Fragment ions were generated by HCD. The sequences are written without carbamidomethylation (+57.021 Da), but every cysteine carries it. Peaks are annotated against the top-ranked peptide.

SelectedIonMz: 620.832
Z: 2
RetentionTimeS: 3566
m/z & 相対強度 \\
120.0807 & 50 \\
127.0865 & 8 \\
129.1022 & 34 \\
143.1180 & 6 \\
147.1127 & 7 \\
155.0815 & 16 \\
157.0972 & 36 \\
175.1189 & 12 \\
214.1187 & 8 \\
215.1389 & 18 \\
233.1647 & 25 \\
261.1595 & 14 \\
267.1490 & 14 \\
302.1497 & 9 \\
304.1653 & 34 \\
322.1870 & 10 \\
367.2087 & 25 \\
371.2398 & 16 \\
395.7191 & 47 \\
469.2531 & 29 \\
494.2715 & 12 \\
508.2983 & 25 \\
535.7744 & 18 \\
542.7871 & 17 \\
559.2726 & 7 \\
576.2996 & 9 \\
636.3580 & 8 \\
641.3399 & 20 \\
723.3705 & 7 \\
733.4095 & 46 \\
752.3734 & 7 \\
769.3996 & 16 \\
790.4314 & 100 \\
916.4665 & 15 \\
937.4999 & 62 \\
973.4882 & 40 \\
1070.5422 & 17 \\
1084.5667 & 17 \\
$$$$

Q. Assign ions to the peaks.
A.
ion	m/z
y2 +PV	215.1389
y3 +R	371.2398
y4 +H	508.2983
y5 +Q	636.3580
y6 +P	733.4095
y6++	367.2087
y7 +G	790.4314
y7++	395.7191
y8 +F	937.4999
y8++	469.2531
y9 +F	1084.5667
y9++	542.7871
b1 +[Carbamyl]-L	157.0972
b2 +F	304.1653
a1	129.1022
GP-CO internal	127.0865
GP internal	155.0815
FGP internal	302.1497
immonium F	120.0807

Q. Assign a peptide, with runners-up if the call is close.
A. [Carbamyl]-LFFGPQHRPV (prob. 99%)

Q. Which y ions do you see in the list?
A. y2, y3, y4, y5, y6, y7, y8 and y9.

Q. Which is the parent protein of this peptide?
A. Fermitin family homolog 3 (FERMT3, Q86UX7), residues 91 to 100.

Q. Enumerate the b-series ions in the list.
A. b1 and b2.